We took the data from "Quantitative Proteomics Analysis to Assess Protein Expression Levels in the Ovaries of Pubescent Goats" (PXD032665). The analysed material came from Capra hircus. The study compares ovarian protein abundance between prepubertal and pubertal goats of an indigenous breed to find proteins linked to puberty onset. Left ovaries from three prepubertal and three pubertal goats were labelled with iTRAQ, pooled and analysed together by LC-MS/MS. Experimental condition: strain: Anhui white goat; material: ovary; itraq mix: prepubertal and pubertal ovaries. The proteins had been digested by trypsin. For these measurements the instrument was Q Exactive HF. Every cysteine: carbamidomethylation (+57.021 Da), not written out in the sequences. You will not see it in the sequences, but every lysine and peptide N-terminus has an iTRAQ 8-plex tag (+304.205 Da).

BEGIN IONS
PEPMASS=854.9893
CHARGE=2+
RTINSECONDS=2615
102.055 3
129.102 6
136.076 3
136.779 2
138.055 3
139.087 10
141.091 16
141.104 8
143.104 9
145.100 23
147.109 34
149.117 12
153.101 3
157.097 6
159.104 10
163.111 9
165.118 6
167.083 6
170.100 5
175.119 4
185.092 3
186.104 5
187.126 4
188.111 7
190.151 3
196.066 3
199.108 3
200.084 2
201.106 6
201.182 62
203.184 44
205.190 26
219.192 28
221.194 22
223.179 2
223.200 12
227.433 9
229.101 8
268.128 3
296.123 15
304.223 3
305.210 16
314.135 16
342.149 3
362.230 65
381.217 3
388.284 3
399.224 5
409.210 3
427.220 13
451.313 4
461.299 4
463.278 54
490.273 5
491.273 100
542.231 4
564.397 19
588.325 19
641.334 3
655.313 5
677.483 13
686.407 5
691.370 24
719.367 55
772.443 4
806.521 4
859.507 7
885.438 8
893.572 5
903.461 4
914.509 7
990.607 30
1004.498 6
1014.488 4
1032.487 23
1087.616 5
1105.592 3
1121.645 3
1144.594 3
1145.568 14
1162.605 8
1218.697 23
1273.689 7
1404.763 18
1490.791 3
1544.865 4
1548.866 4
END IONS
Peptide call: GEPMPSELKL (very high)
PTMs: only the fixed ones
Calculated monoisotopic mass: 1707.9691 Da
Mass error: -2.9 ppm
Share of listed intensity explained: 49%
Bonds covered: 7 of 9
Taxon: Capra hircus
Observed mass: 1707.964 Da
Ion assignments:
491.273,b2
362.230,b1
719.367,b4
463.278,a2
990.607,y6
691.370,a4
1032.487,b7
1218.697,y8
588.325,b3
564.397,y2
314.135,PSE internal
305.210,intact tag
296.123,PSE-18 internal
1145.568,b8
677.483,y3
885.438,b6-18
859.507,PSELK internal
1004.498,a7
157.097,PS-28 internal
806.521,y4
1014.488,b7-18
1121.645,y7
185.092,PS internal
102.055,imm E